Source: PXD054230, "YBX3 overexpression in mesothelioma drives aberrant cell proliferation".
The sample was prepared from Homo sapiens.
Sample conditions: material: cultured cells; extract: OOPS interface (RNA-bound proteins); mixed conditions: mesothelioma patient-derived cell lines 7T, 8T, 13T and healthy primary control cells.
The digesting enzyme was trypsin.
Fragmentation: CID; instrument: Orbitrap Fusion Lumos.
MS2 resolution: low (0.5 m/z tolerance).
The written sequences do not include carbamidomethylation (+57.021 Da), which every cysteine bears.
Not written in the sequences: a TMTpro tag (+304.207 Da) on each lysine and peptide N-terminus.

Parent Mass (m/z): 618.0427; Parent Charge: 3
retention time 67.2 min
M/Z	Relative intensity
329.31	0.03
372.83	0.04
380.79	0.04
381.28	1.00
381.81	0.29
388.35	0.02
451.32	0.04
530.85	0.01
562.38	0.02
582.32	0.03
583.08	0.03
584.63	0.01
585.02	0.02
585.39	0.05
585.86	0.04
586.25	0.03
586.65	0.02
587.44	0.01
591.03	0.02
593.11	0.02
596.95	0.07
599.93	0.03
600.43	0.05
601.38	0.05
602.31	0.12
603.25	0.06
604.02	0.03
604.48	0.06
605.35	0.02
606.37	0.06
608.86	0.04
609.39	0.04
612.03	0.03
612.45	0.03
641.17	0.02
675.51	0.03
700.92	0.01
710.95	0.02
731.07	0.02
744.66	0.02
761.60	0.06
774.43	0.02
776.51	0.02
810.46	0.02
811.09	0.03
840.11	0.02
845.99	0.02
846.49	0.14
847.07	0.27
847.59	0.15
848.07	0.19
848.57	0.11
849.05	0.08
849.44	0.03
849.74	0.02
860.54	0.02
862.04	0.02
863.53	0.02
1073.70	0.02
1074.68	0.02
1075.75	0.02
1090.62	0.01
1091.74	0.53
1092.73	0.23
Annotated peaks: 451.32: y1 +K | 761.60: y4 +PGR | 381.28: y4^2+ | 562.38: b3 +SAV | 675.51: b4 +I | 1091.74: b8 | 1092.73: b8 iso1
Peptide matches: {"SAVITSLDPGRK": 0.98}
Mods: only the fixed ones | Elemental formula: C69[13C]14H144N18[15N]4O24 | Calculated mass: 1851.1075 Da | Precursor error: -0.7 ppm | Intensity explained: 41% | Species: Homo sapiens | Order not fixed by the main ion series: S1-V3, T5-D8, P9-R11